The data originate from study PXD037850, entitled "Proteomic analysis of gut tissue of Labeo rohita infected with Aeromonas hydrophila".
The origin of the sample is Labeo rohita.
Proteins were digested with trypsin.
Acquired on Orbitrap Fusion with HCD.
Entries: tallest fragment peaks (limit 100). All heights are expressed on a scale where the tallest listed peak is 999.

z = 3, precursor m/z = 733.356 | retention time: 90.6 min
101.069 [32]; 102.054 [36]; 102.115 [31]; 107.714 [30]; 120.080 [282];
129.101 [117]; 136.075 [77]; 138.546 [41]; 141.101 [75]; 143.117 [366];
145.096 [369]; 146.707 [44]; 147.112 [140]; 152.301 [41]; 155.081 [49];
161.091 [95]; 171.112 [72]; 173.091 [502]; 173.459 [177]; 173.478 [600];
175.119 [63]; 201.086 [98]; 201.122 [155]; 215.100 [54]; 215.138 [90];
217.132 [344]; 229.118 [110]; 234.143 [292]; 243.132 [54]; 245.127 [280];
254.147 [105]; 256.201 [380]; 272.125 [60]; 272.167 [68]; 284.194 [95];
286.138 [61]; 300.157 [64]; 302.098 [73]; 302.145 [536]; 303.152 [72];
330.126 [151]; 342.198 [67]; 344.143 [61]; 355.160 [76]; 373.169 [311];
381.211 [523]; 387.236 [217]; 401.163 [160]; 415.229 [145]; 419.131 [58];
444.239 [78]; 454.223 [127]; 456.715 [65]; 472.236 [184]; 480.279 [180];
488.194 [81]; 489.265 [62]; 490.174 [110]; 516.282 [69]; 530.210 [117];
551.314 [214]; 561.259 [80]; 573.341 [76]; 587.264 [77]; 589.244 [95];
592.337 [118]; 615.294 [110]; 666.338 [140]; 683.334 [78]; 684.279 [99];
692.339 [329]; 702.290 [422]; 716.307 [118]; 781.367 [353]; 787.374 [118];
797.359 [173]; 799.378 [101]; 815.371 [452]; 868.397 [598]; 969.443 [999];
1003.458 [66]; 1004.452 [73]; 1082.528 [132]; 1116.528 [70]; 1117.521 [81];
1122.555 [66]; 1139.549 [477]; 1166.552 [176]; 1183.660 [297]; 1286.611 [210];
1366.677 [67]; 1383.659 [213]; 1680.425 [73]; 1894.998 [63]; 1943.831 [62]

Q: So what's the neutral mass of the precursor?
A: The value is 2197.046 Da, the product of (m/z − 1.00728) and 3.

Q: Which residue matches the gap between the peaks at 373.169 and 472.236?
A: Measured gap 99.067 versus residue mass 99.068: a match to valine (V).

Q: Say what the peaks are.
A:
147.11 → y1 +K
234.14 → y2 +S
381.21 → y3 +F
480.28 → y4 +V
551.31 → y5 +A
666.34 → y6 +D
781.37 → y7 +D
868.40 → y8 +S
969.44 → y9 +T
1082.53 → y10 +I
1139.55 → y11 +G
1286.61 → y12 +F
1383.66 → y13 +P
692.34 → y13 2+
173.09 → b2 +TA
373.17 → b4 +EA
472.24 → b5 +V
587.26 → b6 +D
702.29 → b7 +D
815.37 → b8 +I
129.10 → y1-H2O
683.33 → y13-H2O 2+
155.08 → b2-H2O
355.16 → b4-H2O
454.22 → b5-H2O
684.28 → b7-H2O
797.36 → b8-H2O
145.10 → a2
444.24 → a5
787.37 → a8
143.12 → int. AV-CO
171.11 → int. AV
201.09 → int. AE
201.12 → int. DI-CO
215.10 → int. VD
215.14 → int. IT
217.13 → int. PF-CO
229.12 → int. DI
245.13 → int. PF
286.14 → int. AVD
302.10 → int. DDA
302.15 → int. PFG
330.13 → int. VDD
344.14 → int. DDI
401.16 → int. AVDD
415.23 → int. IPFG
102.05 → imm. E
120.08 → imm. F

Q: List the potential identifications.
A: TAEAVDDIPFGITSDDAVFSK
Confidence in the match: 99%
Not ruled out: none

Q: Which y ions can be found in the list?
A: y1, y2, y3, y4, y5, y6, y7, y8, y9, y10, y11, y12 and y13.

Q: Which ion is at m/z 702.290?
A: The annotation at m/z 702.290 is b7, which stands for the first 7 residues (TAEAVDD), charge 1+.

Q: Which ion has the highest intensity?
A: The signal at m/z 969.443 is annotated y9: the last 9 residues (TSDDAVFSK), charge 1+.

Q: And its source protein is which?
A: protein disulfide-isomerase (ROHU_002635, A0A498M105), residues 173 to 193.